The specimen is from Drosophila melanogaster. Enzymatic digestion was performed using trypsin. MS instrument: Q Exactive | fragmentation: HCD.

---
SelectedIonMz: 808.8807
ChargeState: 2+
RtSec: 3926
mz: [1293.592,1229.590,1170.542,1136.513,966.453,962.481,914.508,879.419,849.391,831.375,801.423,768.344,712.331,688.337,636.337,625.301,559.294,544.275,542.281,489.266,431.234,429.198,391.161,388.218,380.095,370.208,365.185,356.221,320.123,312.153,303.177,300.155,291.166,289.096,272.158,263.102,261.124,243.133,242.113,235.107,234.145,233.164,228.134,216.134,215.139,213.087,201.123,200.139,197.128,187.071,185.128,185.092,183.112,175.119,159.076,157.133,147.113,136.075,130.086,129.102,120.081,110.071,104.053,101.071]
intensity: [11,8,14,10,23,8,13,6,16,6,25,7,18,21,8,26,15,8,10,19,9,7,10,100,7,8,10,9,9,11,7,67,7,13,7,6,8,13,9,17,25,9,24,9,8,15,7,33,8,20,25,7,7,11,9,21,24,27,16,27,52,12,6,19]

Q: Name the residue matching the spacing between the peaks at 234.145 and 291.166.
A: Difference 57.021, in line with glycine (G) (residue mass 57.021).

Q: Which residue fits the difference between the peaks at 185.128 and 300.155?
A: The gap is 115.027, which matches aspartate (D), residue mass 115.027.

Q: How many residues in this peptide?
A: 15 residues in total.

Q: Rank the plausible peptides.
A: IADFGFSNEFTPGSK, 99%

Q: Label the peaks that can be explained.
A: 120.08 [immonium F], 129.10 [y1-H2O], 130.09 [y1-NH3], 147.11 [y1], 157.13 [a2], 159.08 [int. AD-CO], 185.13 [b2], 187.07 [int. AD], 216.13 [y2-H2O], 234.15 [y2], 235.11 [int. FS], 242.11 [int. PGS], 263.10 [int. DF], 272.16 [a3], 291.17 [y3], 300.16 [b3], 320.12 [int. DFG], 370.21 [y4-H2O], 388.22 [y4], 391.16 [int. NEF], 489.27 [y5], 636.34 [y6], 879.42 [y8], 966.45 [y9], 1170.54 [y11]

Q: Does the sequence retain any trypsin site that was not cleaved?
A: No missed cleavages.

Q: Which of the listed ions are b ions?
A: b2 and b3.

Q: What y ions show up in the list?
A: y1, y2, y3, y4, y5, y6, y8, y9 and y11.

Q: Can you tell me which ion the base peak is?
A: Identity of m/z 388.218: y4 - the last 4 residues (PGSK), charge 1+.